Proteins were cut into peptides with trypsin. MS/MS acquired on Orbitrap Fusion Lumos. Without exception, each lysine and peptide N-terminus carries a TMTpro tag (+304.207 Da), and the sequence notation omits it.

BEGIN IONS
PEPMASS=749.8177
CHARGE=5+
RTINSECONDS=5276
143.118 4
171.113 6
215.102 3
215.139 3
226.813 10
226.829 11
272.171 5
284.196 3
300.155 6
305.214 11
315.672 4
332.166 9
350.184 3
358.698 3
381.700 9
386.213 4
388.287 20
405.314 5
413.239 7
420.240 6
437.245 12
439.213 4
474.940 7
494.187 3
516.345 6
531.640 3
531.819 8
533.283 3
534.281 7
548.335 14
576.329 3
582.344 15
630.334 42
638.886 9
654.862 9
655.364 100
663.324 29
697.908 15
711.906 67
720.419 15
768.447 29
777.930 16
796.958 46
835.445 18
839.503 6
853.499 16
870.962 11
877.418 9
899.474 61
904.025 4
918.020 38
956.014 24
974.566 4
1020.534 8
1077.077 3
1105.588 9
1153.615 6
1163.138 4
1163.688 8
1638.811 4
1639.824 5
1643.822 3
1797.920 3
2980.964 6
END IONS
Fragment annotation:
- 272.17: y2 +PR
- 386.21: y3 +N
- 533.28: y4 +F
- 630.33: y5 +P
- 315.67: y5²⁺
- 531.82: y6²⁺ +K
- 1163.69: y7 +T
- 582.34: y7²⁺
- 638.89: y8²⁺ +I
- 720.42: y9²⁺ +Y
- 777.93: y10²⁺ +D
- 835.45: y11²⁺ +D
- 870.96: y12²⁺ +A
- 899.47: y13²⁺ +G
- 956.01: y14²⁺ +I
- 1020.53: y15²⁺ +E
- 1077.08: y16²⁺ +L
- 1105.59: y17²⁺ +G
- 420.24: b1 +D
- 534.28: b2 +N
- 663.32: b3 +E
- 877.42: b5 +VD
- 655.36: b6²⁺ +K
- 711.91: b7²⁺ +I
- 768.45: b8²⁺ +L
- 796.96: b9²⁺ +G
- 853.50: b10²⁺ +L
- 918.02: b11²⁺ +E
- 974.57: b12²⁺ +I
- 1153.62: b16²⁺
- 143.12: int LG-CO
- 171.11: int LG
- 215.10: int VD
- 215.14: int IT
- 284.20: int ILG
- 300.16: int GLE
- 413.24: int LGLE
- 548.34: int DK
- 305.21: intact tag
Peptide matches:
* DNEVDKILGLEIGADDYITKPFNPR - confident, 99%
Calculated mass: 3744.0556 Da; Precursor error: -0.9 ppm; Share of listed intensity explained: 80%